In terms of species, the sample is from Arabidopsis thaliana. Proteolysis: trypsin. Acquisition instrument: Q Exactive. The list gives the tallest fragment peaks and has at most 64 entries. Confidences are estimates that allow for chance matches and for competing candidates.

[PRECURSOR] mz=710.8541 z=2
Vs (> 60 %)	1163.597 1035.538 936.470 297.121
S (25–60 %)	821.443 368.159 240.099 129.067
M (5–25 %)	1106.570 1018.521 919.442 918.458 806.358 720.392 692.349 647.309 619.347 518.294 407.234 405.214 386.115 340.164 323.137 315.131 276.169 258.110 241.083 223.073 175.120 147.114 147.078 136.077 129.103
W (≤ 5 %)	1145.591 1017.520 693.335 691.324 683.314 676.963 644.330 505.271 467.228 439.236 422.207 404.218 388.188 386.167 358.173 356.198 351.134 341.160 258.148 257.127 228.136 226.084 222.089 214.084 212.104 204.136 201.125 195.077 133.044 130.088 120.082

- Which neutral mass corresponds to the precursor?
  1419.694 Da, where the mass equals 2 times (m/z − 1.00728).

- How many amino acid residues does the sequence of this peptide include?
  Its length is 13 residues.

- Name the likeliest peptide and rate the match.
  EQGAVDTTTLETR 0.99

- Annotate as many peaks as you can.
  129.067: int. GA, 175.120: y1, 228.136: int. GAV, 240.099: b2-H2O, 241.083: b2-NH3, 257.127: int. QGA, 258.110: b2, 276.169: y2, 297.121: b3-H2O, 315.131: b3, 356.198: int. QGAV, 358.173: a4, 368.159: b4-H2O, 386.167: b4, 388.188: y3-NH3, 405.214: y3, 467.228: b5-H2O, 518.294: y4, 619.347: y5, 683.314: b7-H2O, 720.392: y6, 821.443: y7, 918.458: y8-H2O, 919.442: y8-NH3, 936.470: y8, 1017.520: y9-H2O, 1018.521: y9-NH3, 1035.538: y9, 1106.570: y10, 1145.591: y11-H2O, 1163.597: y11

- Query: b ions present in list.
  b2, b3 and b4.

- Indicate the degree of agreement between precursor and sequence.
  Taking 710.8494 as the calculated m/z, the error equals +6.7 ppm.